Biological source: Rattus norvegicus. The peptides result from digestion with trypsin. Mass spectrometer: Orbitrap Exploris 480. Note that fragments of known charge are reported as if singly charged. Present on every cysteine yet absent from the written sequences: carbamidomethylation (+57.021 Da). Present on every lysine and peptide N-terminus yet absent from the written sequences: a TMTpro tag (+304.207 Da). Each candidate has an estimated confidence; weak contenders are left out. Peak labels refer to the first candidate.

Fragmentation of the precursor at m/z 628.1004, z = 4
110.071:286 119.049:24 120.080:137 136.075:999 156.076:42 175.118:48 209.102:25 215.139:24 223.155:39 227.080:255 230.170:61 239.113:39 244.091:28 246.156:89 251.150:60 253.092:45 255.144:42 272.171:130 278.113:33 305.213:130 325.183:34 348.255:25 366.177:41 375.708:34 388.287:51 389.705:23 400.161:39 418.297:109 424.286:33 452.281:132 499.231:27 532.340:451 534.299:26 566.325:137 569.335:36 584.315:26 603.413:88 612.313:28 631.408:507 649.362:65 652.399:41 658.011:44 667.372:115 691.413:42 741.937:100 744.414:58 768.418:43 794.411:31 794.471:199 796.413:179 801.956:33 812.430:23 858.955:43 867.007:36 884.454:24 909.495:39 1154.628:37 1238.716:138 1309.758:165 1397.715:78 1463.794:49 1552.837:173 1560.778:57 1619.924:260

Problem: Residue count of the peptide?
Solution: 16 amino acid residues.

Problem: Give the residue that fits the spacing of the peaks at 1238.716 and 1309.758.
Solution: The match is alanine (A): gap 71.042, residue mass 71.037.

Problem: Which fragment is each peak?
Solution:
- 175.118: y_1 +R
- 272.171: y_2 +P
- 534.299: y_4 +YV
- 569.335: y_7(2+) +GNK
- 1238.716: y_8 +T
- 1309.758: y_9 +A
- 1552.837: y_11 +NE
- 418.297: b_1 +I
- 532.340: b_2 +N
- 631.408: b_3 +V
- 794.471: b_4 +Y
- 255.144: y_2-NH3
- 603.413: a_3
- 244.091: int. NE
- 278.113: int. YN
- 136.075: Imm-Y
- 305.213: intact tag

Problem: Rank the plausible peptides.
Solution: INVYYNEATGNKYVPR, near certain, 99%

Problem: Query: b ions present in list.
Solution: b1, b2, b3 and b4.

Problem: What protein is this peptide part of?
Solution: Tubulin beta-2B chain (Tubb2b, Q3KRE8), residues 47 to 62 (shared; other genes: 1).

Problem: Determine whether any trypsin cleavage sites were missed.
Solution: 1; cleavage was missed after K12.

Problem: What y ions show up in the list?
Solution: y1, y2, y4, y7, y8, y9 and y11.